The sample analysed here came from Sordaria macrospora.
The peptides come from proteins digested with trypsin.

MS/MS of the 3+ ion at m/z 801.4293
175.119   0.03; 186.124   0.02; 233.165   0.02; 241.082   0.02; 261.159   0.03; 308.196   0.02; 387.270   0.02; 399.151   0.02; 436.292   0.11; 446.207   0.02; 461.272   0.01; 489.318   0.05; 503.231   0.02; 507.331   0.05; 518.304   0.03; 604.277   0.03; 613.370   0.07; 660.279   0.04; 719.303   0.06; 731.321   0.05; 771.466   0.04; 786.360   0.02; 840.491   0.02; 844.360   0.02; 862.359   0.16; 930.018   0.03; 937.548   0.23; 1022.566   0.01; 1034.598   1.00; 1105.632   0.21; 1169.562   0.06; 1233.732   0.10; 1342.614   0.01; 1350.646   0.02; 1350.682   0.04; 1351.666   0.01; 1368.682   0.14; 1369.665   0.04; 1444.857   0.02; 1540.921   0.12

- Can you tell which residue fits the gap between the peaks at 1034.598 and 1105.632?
  Gap: 71.034 | Match: alanine (A) | Residue mass: 71.037

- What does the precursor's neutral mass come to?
  Neutral mass = 3 × (m/z − 1.00728) = 2401.266 Da.

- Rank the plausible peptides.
  * [+42.0106]-TDTGKDAMPPIKAPPNLPELVR (confident)

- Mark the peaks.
  1034.598	y9
937.548	y8
1105.632	y10
862.359	b8
1368.682	b13
1540.921	y14
436.292	int. PPIK
1233.732	y11
613.370	y5
1169.562	b11
731.321	b7
507.331	int. PPIKA
1350.682	b13-18
660.279	b6
175.119	y1
241.082	b2-18
844.360	b8-18
308.196	int. PPI
840.491	y7
399.151	b4-18
387.270	y3
446.207	int. KDAM
186.124	int. GK
1351.666	b13-17

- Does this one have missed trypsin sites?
  The sequence shows 2: after K5 and K12.

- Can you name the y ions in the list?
  y1, y3, y5, y7, y8, y9, y10, y11 and y14.